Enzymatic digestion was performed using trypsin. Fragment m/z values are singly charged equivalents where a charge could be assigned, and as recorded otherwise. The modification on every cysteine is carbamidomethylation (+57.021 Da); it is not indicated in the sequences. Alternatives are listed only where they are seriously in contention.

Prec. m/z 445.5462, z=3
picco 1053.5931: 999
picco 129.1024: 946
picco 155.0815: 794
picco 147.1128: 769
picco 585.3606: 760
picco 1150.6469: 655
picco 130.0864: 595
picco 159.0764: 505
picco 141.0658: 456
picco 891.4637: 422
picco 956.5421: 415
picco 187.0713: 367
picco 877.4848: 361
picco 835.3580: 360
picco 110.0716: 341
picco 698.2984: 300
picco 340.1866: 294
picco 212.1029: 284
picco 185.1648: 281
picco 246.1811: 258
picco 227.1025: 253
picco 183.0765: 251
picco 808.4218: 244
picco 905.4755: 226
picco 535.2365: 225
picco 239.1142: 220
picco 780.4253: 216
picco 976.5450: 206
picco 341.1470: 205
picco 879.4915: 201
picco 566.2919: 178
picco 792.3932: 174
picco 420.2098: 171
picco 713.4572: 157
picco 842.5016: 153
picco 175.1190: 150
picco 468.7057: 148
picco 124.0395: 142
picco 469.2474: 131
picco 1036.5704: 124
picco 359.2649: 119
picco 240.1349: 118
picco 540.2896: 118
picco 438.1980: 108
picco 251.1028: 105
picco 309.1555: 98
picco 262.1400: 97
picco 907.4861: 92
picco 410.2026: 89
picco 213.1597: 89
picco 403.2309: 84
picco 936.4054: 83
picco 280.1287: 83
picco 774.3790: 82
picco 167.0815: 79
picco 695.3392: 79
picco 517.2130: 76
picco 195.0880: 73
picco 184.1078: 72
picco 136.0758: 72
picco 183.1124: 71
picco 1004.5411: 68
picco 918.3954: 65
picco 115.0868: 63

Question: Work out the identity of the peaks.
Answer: 147.1128 [y1+ +K], 262.1400 [y2+ +D], 420.2098 [y4+ +GT], 535.2365 [y5+ +N(deam)], 698.2984 [y6+ +Y], 835.3580 [y7+ +H], 936.4054 [y8+ +T], 468.7057 [y8++], 187.0713 [b2+ +GE], 129.1024 [y1-H2O+], 130.0864 [y1-NH3+], 918.3954 [y8-H2O+], 159.0764 [a2+], 110.0716 [imm(H)], 136.0758 [imm(Y)]

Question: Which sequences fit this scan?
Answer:
* GEVITHYN(deam)GTDK (almost certain, 99%)

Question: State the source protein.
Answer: Succinate dehydrogenase [ubiquinone] flavoprotein subunit, mitochondrial (LOC118271964, A0A9R0D881, Spodoptera frugiperda), residues 411 to 422.